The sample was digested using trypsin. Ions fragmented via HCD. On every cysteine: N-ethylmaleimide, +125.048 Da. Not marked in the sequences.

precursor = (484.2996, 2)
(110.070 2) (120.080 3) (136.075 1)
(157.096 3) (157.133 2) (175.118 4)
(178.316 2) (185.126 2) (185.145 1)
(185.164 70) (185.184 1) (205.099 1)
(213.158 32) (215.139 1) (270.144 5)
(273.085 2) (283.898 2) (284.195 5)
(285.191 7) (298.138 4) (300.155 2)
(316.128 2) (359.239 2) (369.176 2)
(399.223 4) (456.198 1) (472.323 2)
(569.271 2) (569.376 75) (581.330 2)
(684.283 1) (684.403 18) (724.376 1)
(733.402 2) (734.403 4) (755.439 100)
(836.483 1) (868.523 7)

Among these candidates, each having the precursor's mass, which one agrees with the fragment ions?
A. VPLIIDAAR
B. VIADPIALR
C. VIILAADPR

Choice B, VIADPIALR. Count of matched b and y ions: 2 for A, 11 for B and 4 for C.

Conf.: confident, 99%
Interpreted peaks: 755.439 (y7), 569.376 (y5), 185.164 (a2), 213.158 (b2), 684.403 (y6), 285.191 (y5^2), 868.523 (y8), 284.195 (b3), 175.118 (y1), 399.223 (b4), 300.155 (internal IAD), 359.239 (y3), 157.133 (internal IA-CO), 185.126 (internal IA), 472.323 (y4)